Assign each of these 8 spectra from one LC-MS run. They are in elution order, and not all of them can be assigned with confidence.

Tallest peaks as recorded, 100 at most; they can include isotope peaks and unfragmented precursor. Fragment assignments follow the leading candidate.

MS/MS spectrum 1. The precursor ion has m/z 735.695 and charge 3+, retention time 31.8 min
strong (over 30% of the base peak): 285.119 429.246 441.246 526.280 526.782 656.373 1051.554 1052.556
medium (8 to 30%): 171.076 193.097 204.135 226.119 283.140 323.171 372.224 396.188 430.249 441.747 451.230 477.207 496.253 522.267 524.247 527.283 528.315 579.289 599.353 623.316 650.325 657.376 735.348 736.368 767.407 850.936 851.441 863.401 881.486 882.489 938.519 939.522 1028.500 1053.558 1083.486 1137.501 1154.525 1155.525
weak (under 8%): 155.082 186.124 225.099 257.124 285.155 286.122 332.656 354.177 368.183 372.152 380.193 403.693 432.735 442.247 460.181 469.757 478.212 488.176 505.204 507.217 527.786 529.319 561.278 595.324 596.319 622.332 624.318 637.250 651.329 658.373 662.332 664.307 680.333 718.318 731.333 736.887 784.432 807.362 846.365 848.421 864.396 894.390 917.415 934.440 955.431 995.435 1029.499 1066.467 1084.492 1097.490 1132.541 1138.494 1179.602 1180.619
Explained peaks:
526.280: y12++
1051.554: y12
526.782: y12++ M+1
429.246: y5
656.373: y8
1052.556: y12 M+1
441.246: y10++
285.119: int. P(+15.99)GN
528.315: y6
881.486: y10
441.747: y10++ M+1
527.283: y12++ M+2
657.376: y8 M+1
226.119: int. PQ
372.224: y4
396.188: int. P(+15.99)GPQ
451.230: int. PGPAGA
204.135: y2
1154.525: b14
171.076: int. P(+15.99)G
1053.558: y12 M+2
524.247: int. P(+15.99)GPQGA
193.097: a2
430.249: y5 M+1
882.489: y10 M+1
1155.525: b14 M+1
477.207: a5
323.171: int. PGPA
1083.486: b13
851.441: y21++ M+1
599.353: y7
767.407: y9-NH3
850.936: y21++
283.140: int. GPQ
1137.501: b14-NH3
257.124: int. QGA
784.432: y9
380.193: int. PGPAG
285.155: int. GAVG
155.082: int. PG
354.177: int. PQGA
1084.492: b13 M+1
658.373: y8 M+2
529.319: y6 M+1
432.735: y10-NH3++
1179.602: y14
505.204: b5
1066.467: b13-NH3
955.431: b11
442.247: y10++ M+2
527.786: y12++ M+3
469.757: y11++
286.122: int. P(+15.99)GN M+1
662.332: y24+++
478.212: a5 M+1
186.124: y2-H2O
488.176: b5-NH3
Peptide: GYP(+15.99)GNPGPAGAAGAP(+15.99)GPQGAVGPAGK
Estimated confidence: 70%

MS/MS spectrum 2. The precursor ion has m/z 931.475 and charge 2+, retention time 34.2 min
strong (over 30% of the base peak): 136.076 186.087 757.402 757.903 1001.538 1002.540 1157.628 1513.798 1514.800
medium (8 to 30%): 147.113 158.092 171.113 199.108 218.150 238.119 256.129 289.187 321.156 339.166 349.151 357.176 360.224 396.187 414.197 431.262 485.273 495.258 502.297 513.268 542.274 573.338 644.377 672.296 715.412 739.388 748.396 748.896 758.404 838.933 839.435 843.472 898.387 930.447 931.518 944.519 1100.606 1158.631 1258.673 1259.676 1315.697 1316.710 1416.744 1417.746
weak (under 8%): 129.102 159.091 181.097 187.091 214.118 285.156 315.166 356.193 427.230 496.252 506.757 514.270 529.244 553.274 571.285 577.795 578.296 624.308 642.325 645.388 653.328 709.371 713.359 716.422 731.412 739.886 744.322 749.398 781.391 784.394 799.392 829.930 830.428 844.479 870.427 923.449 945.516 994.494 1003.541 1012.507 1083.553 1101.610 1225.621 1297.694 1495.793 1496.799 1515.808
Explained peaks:
186.087: b2
1001.538: y12
757.402: y18++
757.903: y18++ M+1
1513.798: y18
1157.628: y14
136.076: imm Y
1514.800: y18 M+1
1002.540: y12 M+1
1315.697: y16
748.396: y18-H2O++
349.151: b3
715.412: y9
748.896: y18-H2O++ M+1
513.268: int. PTGTGV
1158.631: y14 M+1
360.224: y4
357.176: int. PTGT
573.338: y7
502.297: y6
644.377: y8
485.273: y6-NH3
431.262: y5
289.187: y3
1316.710: y16 M+1
158.092: a2
218.150: y2
1258.673: y15
1100.606: y13
758.404: y18++ M+2
321.156: a3
843.472: y10
1416.744: y17
944.519: y11
199.108: int. PT
838.933: y19++
238.119: int. PTG-H2O
256.129: int. PTG
171.113: int. PT-CO
839.435: y19++ M+1
1259.676: y15 M+1
414.197: int. PTGTG
1417.746: y17 M+1
147.113: y1
1495.793: y18-H2O
1515.808: y18 M+2
1496.799: y18-H2O M+1
749.398: y18-H2O++ M+2
129.102: y1-H2O
1101.610: y13 M+1
716.422: y9 M+1
945.516: y11 M+1
285.156: int. AAAA
1297.694: y16-H2O
214.118: int. GVG
187.091: b2 M+1
514.270: int. PTGTGV M+1
844.479: y10 M+1
829.930: y19-H2O++
181.097: int. PT-H2O
315.166: int. GTGV
830.428: y19-H2O++ M+1
529.244: b5-H2O
1003.541: y12 M+2
Peptide: (+57.02)-AGYPTGTGVGTQAAAAAAAAK
Estimated confidence: 70%

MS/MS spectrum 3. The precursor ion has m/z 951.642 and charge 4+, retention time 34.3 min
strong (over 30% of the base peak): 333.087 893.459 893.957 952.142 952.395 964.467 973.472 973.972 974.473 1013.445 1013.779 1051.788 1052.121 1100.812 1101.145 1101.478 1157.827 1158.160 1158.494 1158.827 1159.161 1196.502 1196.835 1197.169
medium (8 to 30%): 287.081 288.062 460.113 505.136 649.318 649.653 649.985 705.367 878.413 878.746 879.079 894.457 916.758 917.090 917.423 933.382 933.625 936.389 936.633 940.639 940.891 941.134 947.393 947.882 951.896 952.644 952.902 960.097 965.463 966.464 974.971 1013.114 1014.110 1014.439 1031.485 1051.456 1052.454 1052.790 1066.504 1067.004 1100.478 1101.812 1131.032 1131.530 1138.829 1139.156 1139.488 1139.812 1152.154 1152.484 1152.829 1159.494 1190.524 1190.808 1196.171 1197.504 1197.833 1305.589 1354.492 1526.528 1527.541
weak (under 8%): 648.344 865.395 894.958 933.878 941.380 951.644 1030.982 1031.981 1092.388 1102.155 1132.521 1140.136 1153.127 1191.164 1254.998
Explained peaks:
1158.494: y29+++ M+2
1158.160: y29+++ M+1
1158.827: y29+++ M+3
973.472: y16++
1101.145: y27+++ M+2
973.972: y16++ M+1
1157.827: y29+++
1100.812: y27+++ M+1
1196.835: y30+++ M+2
1196.502: y30+++ M+1
974.473: y16++ M+2
1051.788: y26+++ M+1
964.467: y8
893.957: y15++ M+1
952.142: precursor++++ M+2
1197.169: y30+++ M+3
893.459: y15++
1101.478: y27+++ M+3
952.395: precursor++++ M+3
1013.779: y25+++ M+2
1052.121: y26+++ M+2
1013.445: y25+++ M+1
333.087: b2
951.896: precursor++++ M+1
1100.478: y27+++
1196.171: y30+++
505.136: b4
1052.454: y26+++ M+3
1014.110: y25+++ M+3
1051.456: y26+++
965.463: y8 M+1
1139.156: y28+++ M+1
879.079: y22+++ M+2
1013.114: y25+++
878.746: y22+++ M+1
1139.488: y28+++ M+2
1131.530: y19++ M+1
894.457: y15++ M+2
1139.812: y28+++ M+3
1305.589: y11
974.971: y16++ M+3
649.653: y16+++ M+1
878.413: y22+++
1067.004: y18++ M+1
1190.524: y10-H2O
1131.032: y19++
917.090: y23+++ M+1
649.318: y16+++
947.393: precursor-NH3++++
1138.829: y28+++
966.464: y8 M+2
916.758: y23+++
917.423: y23+++ M+2
1066.504: y18++
705.367: y6
649.985: y16+++ M+2
1031.485: y17++ M+1
951.644: precursor++++
1030.982: y17++
1031.981: y17++ M+2
894.958: y15++ M+3
865.395: y7
648.344: y5
Peptide: (+57.02)-C(+57.02)DGDFDC(+57.02)EDRTDEADC(+57.02)PVKRPEDVC(+57.02)GPTQFR
Estimated confidence: 85%

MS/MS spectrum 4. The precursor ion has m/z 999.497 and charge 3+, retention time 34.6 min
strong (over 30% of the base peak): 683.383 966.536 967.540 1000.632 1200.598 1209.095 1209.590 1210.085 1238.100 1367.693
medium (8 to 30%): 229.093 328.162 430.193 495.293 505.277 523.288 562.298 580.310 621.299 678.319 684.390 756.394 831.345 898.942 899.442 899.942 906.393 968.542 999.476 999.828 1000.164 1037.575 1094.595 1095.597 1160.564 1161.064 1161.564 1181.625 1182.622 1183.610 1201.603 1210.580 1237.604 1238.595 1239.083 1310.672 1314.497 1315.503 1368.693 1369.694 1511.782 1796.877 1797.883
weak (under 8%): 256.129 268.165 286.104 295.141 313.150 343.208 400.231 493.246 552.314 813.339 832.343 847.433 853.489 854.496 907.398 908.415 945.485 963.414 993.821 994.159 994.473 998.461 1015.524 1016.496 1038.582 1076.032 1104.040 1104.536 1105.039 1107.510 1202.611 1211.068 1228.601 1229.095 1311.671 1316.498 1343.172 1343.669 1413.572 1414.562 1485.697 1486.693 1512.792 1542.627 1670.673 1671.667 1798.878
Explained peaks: none made
Peptide: no peptide assigned

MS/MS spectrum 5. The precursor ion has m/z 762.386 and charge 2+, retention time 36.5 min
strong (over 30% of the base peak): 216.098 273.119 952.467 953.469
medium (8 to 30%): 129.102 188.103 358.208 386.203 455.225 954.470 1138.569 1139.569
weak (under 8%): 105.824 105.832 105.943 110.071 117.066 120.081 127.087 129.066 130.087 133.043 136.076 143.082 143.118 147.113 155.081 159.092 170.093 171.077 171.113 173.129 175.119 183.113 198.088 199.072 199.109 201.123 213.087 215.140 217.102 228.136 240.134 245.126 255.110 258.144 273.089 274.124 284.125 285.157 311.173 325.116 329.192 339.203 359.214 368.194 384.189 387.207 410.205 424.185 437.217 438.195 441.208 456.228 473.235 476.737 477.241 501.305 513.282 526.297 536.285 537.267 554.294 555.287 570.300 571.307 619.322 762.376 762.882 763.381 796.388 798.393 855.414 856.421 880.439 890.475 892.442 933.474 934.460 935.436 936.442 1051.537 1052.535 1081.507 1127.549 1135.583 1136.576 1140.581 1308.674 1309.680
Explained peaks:
952.467: y10
953.469: y10 M+1
216.098: b2
273.119: b3
455.225: b5-H2O
1138.569: y12
386.203: b4
358.208: a4
188.103: a2
1139.569: y12 M+1
954.470: y10 M+2
117.066: a1
1051.537: y11
198.088: b2-H2O
175.119: y1
473.235: b5
1308.674: y14
476.737: y10++
935.436: y10-NH3
855.414: y9
201.123: int. IS
258.144: int. GIS
1052.535: y11 M+1
240.134: int. GIS-H2O
554.294: b6-H2O
155.081: int. PG
798.393: y8
456.228: b5-H2O M+1
143.118: int. GI-CO
274.124: b3 M+1
570.300: y6
217.102: b2 M+1
1309.680: y14 M+1
1140.581: y12 M+2
173.129: int. IS-CO
387.207: b4 M+1
936.442: y10-NH3 M+1
171.113: int. GI
513.282: y5
856.421: y9 M+1
934.460: y10-H2O
127.087: int. PG-CO
245.126: a3
368.194: b4-H2O
329.192: y3
477.241: y10++ M+1
571.307: y6 M+1
129.066: int. AG
359.214: a4 M+1
183.113: int. IS-H2O
255.110: b3-H2O
Peptide: (+57.02)-SAGISVPGPMGPSGPR
Estimated confidence: 65%

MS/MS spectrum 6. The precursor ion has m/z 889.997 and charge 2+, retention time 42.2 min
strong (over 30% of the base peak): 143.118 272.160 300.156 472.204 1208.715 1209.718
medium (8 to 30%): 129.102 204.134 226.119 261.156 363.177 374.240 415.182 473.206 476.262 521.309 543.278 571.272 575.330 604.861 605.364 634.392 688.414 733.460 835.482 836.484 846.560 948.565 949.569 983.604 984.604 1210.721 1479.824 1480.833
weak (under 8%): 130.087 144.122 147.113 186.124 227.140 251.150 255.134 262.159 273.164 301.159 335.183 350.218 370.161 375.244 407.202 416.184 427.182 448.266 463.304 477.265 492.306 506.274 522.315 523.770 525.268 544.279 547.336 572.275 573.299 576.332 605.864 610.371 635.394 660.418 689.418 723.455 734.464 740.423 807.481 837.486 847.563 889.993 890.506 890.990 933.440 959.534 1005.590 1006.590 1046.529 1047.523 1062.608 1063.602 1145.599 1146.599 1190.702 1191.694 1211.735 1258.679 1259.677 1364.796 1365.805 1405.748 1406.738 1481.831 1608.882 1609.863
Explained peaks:
143.118: a1
1208.715: y11
472.204: b4
1209.718: y11 M+1
300.156: b2
272.160: a2
261.156: y3
415.182: b3
1210.721: y11 M+2
543.278: a5
604.861: y11++
634.392: y6
374.240: y4
688.414: int. PQHLVL
575.330: int. PQHLV
605.364: y11++ M+1
983.604: y9
733.460: y7
476.262: int. PQHL
473.206: b4 M+1
521.309: y5
984.604: y9 M+1
363.177: int. PQH
571.272: b5
226.119: int. PQ
1479.824: y14
204.134: y2
129.102: y1-H2O
1480.833: y14 M+1
689.418: int. PQHLVL M+1
144.122: a1 M+1
734.464: y7 M+1
1145.599: b10
889.993: precursor++
576.332: int. PQHLV M+1
301.159: b2 M+1
635.394: y6 M+1
147.113: y1
544.279: a5 M+1
273.164: a2 M+1
1364.796: y13
416.184: b3 M+1
1046.529: b9
1146.599: b10 M+1
1258.679: b11
492.306: y9++
1405.748: b12
933.440: b8
1365.805: y13 M+1
1259.677: b11 M+1
522.315: y5 M+1
605.864: y11++ M+2
1608.882: y15
477.265: int. PQHL M+1
572.275: b5 M+1
1481.831: y14 M+2
262.159: y3 M+1
463.304: int. HLVL
573.299: b10++
251.150: int. HL
350.218: int. HLV
130.087: y1-NH3
1211.735: y11 M+3
523.770: b9++
375.244: y4 M+1
740.423: y14++
186.124: y2-H2O
Peptide: (+57.02)-IEDGVPQHLVLFLGGK
Estimated confidence: 85%

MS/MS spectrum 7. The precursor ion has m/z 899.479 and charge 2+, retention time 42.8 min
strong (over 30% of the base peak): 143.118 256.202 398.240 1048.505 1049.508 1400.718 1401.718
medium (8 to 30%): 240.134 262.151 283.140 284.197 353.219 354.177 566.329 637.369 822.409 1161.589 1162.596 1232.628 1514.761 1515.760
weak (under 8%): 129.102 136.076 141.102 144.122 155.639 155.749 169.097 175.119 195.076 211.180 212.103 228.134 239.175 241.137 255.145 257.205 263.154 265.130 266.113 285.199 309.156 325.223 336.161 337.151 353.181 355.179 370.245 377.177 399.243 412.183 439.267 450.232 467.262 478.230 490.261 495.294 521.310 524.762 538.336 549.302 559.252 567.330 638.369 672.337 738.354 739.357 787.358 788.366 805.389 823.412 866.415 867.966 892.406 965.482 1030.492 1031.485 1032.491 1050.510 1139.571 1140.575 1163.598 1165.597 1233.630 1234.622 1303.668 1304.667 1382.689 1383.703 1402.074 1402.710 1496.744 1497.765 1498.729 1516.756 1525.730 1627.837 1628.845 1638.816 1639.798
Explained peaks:
1048.505: y9
143.118: a1
1400.718: y13
256.202: a2
1049.508: y9 M+1
398.240: b3
1401.718: y13 M+1
262.151: y2
284.197: b2
354.177: int. NPAA
1161.589: y10
1514.761: y14
1515.760: y14 M+1
240.134: int. PAA
1232.628: y11
822.409: y7
566.329: b5
1162.596: y10 M+1
637.369: b6
353.219: int. PAAI
283.140: int. NPA
1233.630: y11 M+1
212.103: int. NP
1050.510: y9 M+2
399.243: b3 M+1
1402.710: y13 M+2
257.205: a2 M+1
1303.668: y12
1031.485: y9-NH3
823.412: y7 M+1
175.119: y1
1030.492: y9-H2O
1304.667: y12 M+1
169.097: int. PA
377.177: y3
285.199: b2 M+1
567.330: b5 M+1
1516.756: y14 M+2
144.122: a1 M+1
638.369: b6 M+1
495.294: b4
549.302: b5-NH3
263.154: y2 M+1
524.762: y9++
412.183: int. PEGQ
370.245: a3
559.252: int. PEGQF
1163.598: y10 M+2
241.137: int. PAA M+1
355.179: int. NPAA M+1
672.337: int. PEGQFI
141.102: int. PA-CO
1628.845: y15 M+1
1627.837: y15
538.336: a5
1032.491: y9-NH3 M+1
228.134: int. LN
1496.744: y14-H2O
805.389: y7-NH3
490.261: y4
Peptide: (+57.02)-ILNPAAIPEGQFIDSR
Estimated confidence: 85%

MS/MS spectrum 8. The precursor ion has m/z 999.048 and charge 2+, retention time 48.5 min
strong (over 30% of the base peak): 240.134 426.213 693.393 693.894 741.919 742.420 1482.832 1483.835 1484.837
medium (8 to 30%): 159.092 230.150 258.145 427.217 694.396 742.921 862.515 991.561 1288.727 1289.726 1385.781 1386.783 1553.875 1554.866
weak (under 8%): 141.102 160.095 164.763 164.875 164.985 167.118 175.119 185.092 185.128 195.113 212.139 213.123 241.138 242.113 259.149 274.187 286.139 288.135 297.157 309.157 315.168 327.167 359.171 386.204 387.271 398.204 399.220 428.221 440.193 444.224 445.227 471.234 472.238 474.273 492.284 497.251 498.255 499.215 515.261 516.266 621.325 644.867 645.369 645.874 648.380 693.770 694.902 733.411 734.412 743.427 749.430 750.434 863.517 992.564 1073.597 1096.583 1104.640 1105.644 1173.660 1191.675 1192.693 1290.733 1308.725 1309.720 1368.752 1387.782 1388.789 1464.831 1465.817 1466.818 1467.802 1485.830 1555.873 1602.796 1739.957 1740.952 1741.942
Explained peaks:
1482.832: y13
1483.835: y13 M+1
693.393: y12++
693.894: y12++ M+1
426.213: b3-H2O
741.919: y13++
742.420: y13++ M+1
240.134: b2-H2O
1484.837: y13 M+2
258.145: b2
1288.727: y11
1385.781: y12
1386.783: y12 M+1
742.921: y13++ M+2
1289.726: y11 M+1
694.396: y12++ M+2
159.092: imm W
1554.866: y14 M+1
1553.875: y14
427.217: int. PSIE
862.515: y7
230.150: a2
991.561: y8
644.867: y11++
497.251: b4-H2O
444.224: b3
515.261: b4
1740.952: y15 M+1
1387.782: y12 M+2
1555.873: y14 M+2
1485.830: y13 M+3
1290.733: y11 M+2
1465.817: y13-NH3
1739.957: y15
1191.675: y10
749.430: y6
645.369: y11++ M+1
241.138: b2-H2O M+1
175.119: y1
992.564: y8 M+1
195.113: int. PP
863.517: y7 M+1
1466.818: y13-NH3 M+1
1741.942: y15 M+2
1104.640: y9
743.427: y13++ M+3
1105.644: y9 M+1
648.380: y5
259.149: b2 M+1
498.255: b4-H2O M+1
750.434: y6 M+1
694.902: y12++ M+3
1173.660: y10-H2O
359.171: int. TWA
185.092: int. PS
167.118: int. PP-CO
621.325: int. PPPSIE
492.284: int. PPPSI
645.874: y11++ M+2
1464.831: y13-H2O
428.221: int. PSIE M+1
445.227: b3 M+1
474.273: int. NFLV
274.187: y2
1368.752: y12-NH3
1388.789: y12 M+3
387.271: y3
733.411: y13-NH3++
516.266: b4 M+1
160.095: imm W M+1
288.135: int. TW
Peptide: (+57.02)-VTWAPPPSIELTNFLVR
Estimated confidence: 65%

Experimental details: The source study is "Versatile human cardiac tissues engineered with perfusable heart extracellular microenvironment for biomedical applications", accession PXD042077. The biological source of the sample is Sus scrofa domesticus. Porcine hearts decellularized and processed to ECM hydrogel; bottom-up proteomics digestion; LC-MS/MS on Q Exactive HF. Conditions of this sample: material: decellularized heart extracellular matrix hydrogel. Enzymatic digestion was performed using trypsin. MS instrument: Q Exactive HF | fragmentation: HCD.